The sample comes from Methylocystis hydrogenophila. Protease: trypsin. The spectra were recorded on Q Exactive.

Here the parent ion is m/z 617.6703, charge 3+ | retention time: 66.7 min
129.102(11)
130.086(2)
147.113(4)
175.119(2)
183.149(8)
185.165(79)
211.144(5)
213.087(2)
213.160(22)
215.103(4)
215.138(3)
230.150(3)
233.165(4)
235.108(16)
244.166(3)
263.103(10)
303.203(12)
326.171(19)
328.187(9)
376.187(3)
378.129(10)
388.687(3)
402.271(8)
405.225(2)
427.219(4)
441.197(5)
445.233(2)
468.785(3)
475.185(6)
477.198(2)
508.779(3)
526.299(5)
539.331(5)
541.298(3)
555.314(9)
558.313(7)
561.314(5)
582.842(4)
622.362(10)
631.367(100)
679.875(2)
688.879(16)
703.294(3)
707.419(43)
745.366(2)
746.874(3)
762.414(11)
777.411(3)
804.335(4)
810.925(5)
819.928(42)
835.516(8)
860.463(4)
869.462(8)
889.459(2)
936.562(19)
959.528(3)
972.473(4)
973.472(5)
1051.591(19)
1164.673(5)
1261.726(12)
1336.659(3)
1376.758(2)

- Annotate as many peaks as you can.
  y1 +K = 147.113 | y3 +GV = 303.203 | y4 +V = 402.271 | y5 +H = 539.331 | y7 +PA = 707.419 | y8 +K = 835.516 | y9 +T = 936.562 | y9(2+) = 468.785 | y10 +D = 1051.591 | y10(2+) = 526.299 | y11 +L = 1164.673 | y11(2+) = 582.842 | y12 +P = 1261.726 | y12(2+) = 631.367 | y13 +D = 1376.758 | y13(2+) = 688.879 | y14(2+) +F = 762.414 | y15(2+) +D = 819.928 | y16(2+) +V = 869.462 | b2 +LV = 213.160 | b3 +D = 328.187 | y1-H2O = 129.102 | y1-NH3 = 130.086 | y12-H2O(2+) = 622.362 | y13-H2O(2+) = 679.875 | y15-H2O(2+) = 810.925 | y16-H2O(2+) = 860.463 | a2 = 185.165 | internal PL-CO = 183.149 | internal PL = 211.144 | internal DP = 213.087 | internal VD = 215.103 | internal TK = 230.150 | internal DF-CO = 235.108 | internal DF = 263.103 | internal DPL = 326.171 | internal DFD = 378.129 | internal PAHV = 405.225 | internal PLDT = 427.219 | internal DPLD = 441.197 | internal DFDP = 475.185 | internal VDFD = 477.198 | internal PLDTK = 555.314 | internal PAHVGV = 561.314

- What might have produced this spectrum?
  LVDFDPLDTKPAHVGVK
ID confidence: 99%

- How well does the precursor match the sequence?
  The mass error is -2.6 ppm, as the calculated m/z is 617.6719.